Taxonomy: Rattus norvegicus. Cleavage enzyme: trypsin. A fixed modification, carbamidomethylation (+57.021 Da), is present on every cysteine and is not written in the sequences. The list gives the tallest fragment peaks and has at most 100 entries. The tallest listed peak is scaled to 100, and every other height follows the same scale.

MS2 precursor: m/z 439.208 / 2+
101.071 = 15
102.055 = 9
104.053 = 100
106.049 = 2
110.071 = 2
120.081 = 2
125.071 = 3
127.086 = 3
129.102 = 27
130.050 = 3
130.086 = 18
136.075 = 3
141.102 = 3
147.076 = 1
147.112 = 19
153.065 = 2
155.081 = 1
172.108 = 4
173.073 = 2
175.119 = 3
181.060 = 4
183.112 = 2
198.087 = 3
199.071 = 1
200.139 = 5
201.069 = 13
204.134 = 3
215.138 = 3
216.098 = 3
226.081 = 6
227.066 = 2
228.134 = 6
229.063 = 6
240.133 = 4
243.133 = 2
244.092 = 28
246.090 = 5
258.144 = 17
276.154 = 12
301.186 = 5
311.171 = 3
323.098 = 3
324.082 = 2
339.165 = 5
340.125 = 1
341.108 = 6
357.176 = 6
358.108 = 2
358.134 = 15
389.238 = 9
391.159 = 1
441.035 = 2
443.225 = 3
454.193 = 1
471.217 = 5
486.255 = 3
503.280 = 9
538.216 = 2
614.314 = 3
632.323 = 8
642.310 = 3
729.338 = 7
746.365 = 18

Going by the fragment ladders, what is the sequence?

The neutral mass of the precursor (m/z 439.208, 2+) is 876.401 Da.

Start at 19.018 (water plus a proton) and follow the y series from the C-terminus:
y1 147.112: +128.094 = K
y2 276.154: +129.042 = E
y3 389.238: +113.084 = L/I
y4 503.280: +114.042 = N
y5 632.323: +129.043 = E
y6 746.365: +114.042 = N
MH+ - last y ion: 131.04 = M

Matched peptide: MNENLEK. Calculated mass: 876.401 Da. Telling L from I takes more than these masses.

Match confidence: very strong, 99%
Peak assignments: E immonium (102.055), M immonium (104.053), y1-H2O (129.102), y1-NH3 (130.086), y1 (147.112), internal-NL-CO (200.139), internal-LE-CO (215.138), internal-NE-CO (216.098), internal-NE-H2O (226.081), internal-NL (228.134), b2-NH3 (229.063), internal-LE (243.133), internal-NE (244.092), b2 (246.090), y2-H2O (258.144), y2 (276.154), internal-ENL-H2O (339.165), internal-NEN-H2O (340.125), internal-ENL (357.176), b3-NH3 (358.108), internal-NEN (358.134), y3 (389.238), internal-NENL (471.217), y4-NH3 (486.255), y4 (503.280), y5-H2O (614.314), y5 (632.323), y6-NH3 (729.338), y6 (746.365)